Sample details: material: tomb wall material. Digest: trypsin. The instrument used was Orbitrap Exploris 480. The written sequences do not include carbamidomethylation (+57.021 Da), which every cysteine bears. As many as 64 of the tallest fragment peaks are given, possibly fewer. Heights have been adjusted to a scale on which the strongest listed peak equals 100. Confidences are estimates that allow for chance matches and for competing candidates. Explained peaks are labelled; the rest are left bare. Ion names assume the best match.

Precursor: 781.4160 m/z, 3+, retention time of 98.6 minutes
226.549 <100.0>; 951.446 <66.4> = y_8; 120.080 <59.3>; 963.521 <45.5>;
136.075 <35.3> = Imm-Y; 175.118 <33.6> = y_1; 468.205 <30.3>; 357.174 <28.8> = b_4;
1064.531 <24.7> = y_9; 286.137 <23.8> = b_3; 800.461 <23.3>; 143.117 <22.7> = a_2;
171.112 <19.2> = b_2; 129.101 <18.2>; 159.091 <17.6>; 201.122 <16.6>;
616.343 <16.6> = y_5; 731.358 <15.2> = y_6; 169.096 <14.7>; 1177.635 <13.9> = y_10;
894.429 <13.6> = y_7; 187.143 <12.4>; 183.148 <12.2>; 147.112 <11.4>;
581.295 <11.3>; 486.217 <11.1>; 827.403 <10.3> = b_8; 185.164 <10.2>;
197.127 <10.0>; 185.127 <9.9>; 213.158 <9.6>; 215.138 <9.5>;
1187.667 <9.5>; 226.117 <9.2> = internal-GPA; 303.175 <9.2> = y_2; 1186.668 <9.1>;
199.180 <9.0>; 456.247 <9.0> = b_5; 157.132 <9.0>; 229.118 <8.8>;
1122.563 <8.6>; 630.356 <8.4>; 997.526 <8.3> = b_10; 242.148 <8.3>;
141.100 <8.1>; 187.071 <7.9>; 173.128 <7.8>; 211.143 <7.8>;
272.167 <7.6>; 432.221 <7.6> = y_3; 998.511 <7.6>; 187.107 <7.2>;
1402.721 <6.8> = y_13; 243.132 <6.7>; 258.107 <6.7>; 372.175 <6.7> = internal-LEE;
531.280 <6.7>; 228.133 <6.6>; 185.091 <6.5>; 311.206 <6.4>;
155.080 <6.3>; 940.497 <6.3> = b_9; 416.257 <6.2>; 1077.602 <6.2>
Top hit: AVDAVLEEIGPALIGYDAIEQR
Chance of being right: 0.99
Lower-ranked matches: none in contention
Mods: none | Monoisotopic mass: 2341.2165 Da | Precursor mass error: +4.1 ppm | Matched intensity: 39% | Bonds covered: 16 of 21 | Precursor neutral mass: 2341.226 Da | Order taken from the database: A1-V2, L6-E8, P11-A12, A18-I19